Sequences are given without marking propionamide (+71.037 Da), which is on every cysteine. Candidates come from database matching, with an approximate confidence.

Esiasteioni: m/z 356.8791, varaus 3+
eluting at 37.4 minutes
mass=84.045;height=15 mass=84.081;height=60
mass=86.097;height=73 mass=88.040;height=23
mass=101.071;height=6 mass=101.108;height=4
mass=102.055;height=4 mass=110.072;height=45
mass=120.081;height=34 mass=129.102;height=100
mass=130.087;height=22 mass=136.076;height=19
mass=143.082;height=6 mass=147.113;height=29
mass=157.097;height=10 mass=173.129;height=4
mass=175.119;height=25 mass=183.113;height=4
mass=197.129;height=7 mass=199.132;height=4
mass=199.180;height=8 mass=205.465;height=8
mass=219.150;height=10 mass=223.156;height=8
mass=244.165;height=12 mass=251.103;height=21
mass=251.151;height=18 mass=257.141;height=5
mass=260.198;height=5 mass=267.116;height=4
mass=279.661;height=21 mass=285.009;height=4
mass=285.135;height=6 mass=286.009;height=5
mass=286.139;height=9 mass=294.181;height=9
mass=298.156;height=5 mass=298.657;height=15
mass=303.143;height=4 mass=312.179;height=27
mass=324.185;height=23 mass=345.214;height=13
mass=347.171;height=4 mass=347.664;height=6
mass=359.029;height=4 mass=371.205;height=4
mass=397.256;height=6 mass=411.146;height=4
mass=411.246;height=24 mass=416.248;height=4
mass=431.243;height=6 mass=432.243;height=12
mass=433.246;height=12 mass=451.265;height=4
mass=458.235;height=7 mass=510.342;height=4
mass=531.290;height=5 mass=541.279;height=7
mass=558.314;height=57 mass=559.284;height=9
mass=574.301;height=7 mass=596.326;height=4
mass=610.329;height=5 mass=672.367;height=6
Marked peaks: 147.113 y1, 260.198 y2, 397.256 y3, 199.132 y3^2, 510.342 y4, 371.205 b3, 458.235 b4, 559.284 b5, 672.367 b6, 129.102 y1-H2O, 130.087 y1-NH3, 120.081 b2-NH3^2, 541.279 b5-H2O, 531.290 a5, 84.081 imm K-NH3, 86.097 imm L/I, 88.040 imm D, 101.108 imm K, 110.072 imm H
Proposed peptide: VRDSTLHLK
Posterior probability: 0.99
Runners-up: none in contention
Formula: C46H81N15O14
Calculated mass: 1067.6087 Da
Share of listed intensity explained: 48%
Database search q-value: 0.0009
From protein: Inositol 1,4,5-trisphosphate-gated calcium channel ITPR2 (ITPR2, Q14571)
Organism: Homo sapiens
Observed mass: 1067.615 Da
Order taken from the database: V1-D3

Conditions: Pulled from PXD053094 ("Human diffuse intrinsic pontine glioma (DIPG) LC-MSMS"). Organism(s): Homo sapiens. Conditions of this sample: material: anti-Flag immunoprecipitate from whole-cell lysate; extract: Flag affinity pull-down, SDS-PAGE gel bands. Digest: trypsin. Which instrument and fragmentation? Q Exactive HF and HCD.